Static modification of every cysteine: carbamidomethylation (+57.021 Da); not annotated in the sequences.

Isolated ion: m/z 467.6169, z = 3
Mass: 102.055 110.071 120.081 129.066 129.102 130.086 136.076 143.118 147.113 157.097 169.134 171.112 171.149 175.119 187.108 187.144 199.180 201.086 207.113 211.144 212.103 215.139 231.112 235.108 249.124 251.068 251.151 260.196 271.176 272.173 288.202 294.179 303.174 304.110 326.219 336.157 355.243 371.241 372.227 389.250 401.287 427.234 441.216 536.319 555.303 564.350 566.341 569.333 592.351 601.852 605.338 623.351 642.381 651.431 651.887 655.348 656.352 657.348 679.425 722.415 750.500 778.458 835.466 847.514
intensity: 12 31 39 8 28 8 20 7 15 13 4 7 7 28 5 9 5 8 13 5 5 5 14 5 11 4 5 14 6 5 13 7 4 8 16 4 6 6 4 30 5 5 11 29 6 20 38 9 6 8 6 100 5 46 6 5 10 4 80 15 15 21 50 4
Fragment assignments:
* 175.119 = y1
* 288.202 = y2
* 389.250 = y3
* 536.319 = y4
* 623.351 = y5
* 722.415 = y6
* 601.852 = y11++
* 355.243 = b3
* 566.341 = b6
* 679.425 = b7
* 271.176 = y2-NH3
* 371.241 = y3-H2O
* 372.227 = y3-NH3
* 605.338 = y5-H2O
* 303.174 = y5-H2O++
* 642.381 = y12-H2O++
* 847.514 = b9-H2O
* 171.149 = a2
* 651.431 = a7
* 143.118 = int(GL-CO)
* 171.112 = int(GL)
* 187.108 = int(VS)
* 187.144 = int(TI-CO)
* 207.113 = int(SF-CO)
* 212.103 = int(PGG)
* 215.139 = int(TI)
* 231.112 = int(FT-H2O)
* 235.108 = int(SF)
* 249.124 = int(FT)
* 336.157 = int(SFT)
* 120.081 = imm F
Sequences that fit:
  VVRPGGLVSFTIR, probability 0.99
Modifications: none | Chemical formula: C64H109N19O16 | Theoretical neutral mass: 1399.8300 Da | Mass error: -0.8 ppm | Bond coverage: 9 of 12 | Neutral mass: 1399.829 Da

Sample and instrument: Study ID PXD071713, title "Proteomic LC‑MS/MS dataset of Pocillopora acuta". Biological source: Pocillopora acuta. Sample details: material: whole larvae (pool of 10); time: stage 4 settler. The protease used was trypsin. Acquisition: HCD on Q Exactive HF.